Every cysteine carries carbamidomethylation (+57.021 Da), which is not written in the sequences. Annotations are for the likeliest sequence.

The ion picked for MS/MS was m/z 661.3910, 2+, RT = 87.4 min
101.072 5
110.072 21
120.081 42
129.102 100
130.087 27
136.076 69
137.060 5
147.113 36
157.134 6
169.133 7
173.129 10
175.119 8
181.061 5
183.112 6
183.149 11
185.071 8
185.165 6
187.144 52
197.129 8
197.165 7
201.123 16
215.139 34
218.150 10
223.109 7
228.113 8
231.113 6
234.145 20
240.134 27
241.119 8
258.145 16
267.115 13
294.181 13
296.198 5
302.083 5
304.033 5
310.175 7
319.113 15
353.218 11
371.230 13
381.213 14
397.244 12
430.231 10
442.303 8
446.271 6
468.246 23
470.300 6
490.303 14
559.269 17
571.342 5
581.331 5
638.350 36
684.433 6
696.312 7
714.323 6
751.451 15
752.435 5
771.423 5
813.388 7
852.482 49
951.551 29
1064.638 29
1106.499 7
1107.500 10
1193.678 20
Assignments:
147.113 → y1+
234.145 → y2+
381.213 → y3+
468.246 → y4+
581.331 → y5+
638.350 → y6+
852.482 → y8+
951.551 → y9+
1064.638 → y10+
1193.678 → y11+
258.145 → b2+
371.230 → b3+
470.300 → b4+
571.342 → b5+
684.433 → b6+
129.102 → y1-H2O+
130.087 → y1-NH3+
240.134 → b2-H2O+
241.119 → b2-NH3+
353.218 → b3-H2O+
442.303 → a4+
173.129 → internal VT-CO
183.112 → internal VT-H2O
187.144 → internal TL-CO
197.129 → internal TL-H2O
201.123 → internal VT
215.139 → internal TL
120.081 → immonium F
Putative peptide: KELVTLGLSFSK
Confidence in the match: almost certain
Elemental formula: C61H104N14O18 | Theoretical neutral mass: 1320.7653 Da | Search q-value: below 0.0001 | Source protein: Leucine--tRNA ligase (leuS, A0AAI8MN13) | Protein's organism: Helicobacter cinaedi | Observed mass: 1320.767 Da

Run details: Organism(s): Helicobacter cinaedi CCUG 18818 = ATCC BAA-847. Conditions of this sample: strain: ATCC BAA-847. The digesting enzyme was trypsin. Measured on Q Exactive HF.